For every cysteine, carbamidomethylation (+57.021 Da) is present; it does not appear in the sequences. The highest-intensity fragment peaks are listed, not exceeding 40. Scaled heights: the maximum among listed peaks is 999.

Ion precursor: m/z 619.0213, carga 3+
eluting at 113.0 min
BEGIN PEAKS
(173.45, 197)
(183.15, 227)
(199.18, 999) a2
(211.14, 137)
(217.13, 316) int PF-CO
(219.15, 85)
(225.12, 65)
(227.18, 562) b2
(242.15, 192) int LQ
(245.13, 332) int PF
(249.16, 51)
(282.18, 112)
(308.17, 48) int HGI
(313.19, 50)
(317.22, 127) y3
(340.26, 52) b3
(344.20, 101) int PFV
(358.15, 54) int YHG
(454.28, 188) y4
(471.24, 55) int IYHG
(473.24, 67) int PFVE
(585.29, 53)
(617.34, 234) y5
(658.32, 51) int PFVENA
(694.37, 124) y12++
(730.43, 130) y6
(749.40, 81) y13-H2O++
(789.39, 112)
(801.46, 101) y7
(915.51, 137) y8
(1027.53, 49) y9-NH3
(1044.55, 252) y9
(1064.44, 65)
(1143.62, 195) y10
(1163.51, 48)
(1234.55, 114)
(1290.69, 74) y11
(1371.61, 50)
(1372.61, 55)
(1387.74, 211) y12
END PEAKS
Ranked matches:
* IILQPFVENAIYHGIK | 99%
PTMs: none | Formula: C89H139N21O22 | Calculated mass: 1854.0404 Da | Intensity explained: 77% | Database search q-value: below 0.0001 | Protein: ATPase/histidine kinase/DNA gyrase B/HSP90 domain protein (HMPREF0397_0772, D5RC37) | Protein positions: 455-470 | Taxon: Fusobacterium nucleatum | Precursor neutral mass: 1854.042 Da | Stretches of unproven order: G14-K16

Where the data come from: This sample is of Fusobacterium nucleatum subsp. nucleatum ATCC 23726 origin. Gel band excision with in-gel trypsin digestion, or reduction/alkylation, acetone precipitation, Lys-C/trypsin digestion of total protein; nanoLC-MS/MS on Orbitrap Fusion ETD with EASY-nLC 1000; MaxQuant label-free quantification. Digested with trypsin. The measurements used Orbitrap Fusion as the mass spectrometer and HCD for fragmentation.